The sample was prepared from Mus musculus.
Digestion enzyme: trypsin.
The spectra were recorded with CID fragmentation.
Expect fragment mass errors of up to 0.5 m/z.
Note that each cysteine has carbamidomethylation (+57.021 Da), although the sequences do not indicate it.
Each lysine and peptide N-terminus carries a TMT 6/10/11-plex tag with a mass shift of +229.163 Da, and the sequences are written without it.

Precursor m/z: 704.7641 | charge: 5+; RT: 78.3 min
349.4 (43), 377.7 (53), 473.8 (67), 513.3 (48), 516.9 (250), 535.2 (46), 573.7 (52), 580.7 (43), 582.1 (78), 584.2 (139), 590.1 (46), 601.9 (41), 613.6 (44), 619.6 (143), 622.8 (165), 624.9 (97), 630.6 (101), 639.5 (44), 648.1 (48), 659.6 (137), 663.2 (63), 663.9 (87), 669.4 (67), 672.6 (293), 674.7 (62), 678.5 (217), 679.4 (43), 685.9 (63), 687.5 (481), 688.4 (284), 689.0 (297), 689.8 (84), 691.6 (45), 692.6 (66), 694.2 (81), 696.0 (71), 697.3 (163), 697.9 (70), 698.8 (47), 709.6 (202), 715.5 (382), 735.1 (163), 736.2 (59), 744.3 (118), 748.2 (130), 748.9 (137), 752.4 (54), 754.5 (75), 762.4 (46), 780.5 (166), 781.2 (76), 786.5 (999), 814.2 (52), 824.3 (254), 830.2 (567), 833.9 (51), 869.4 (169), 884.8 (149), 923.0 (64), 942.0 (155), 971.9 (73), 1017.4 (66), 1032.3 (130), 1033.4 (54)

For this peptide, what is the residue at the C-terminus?
K = lysine.

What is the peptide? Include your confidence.
GLLALGDYMNVQCHACIGGTNVGEDIRK
Confidence in the match: almost certain
Also possible: none

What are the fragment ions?
513.3  b3
584.2  b4
619.6  y15^3+
672.6  y16^3+
697.3  b5
715.5  y17^3+
744.3  y12^2+
754.5  b6
786.5  y19^3+
830.2  y20^3+
869.4  b7
942.0  y23^3+
1032.3  b8
1033.4  b8 isotope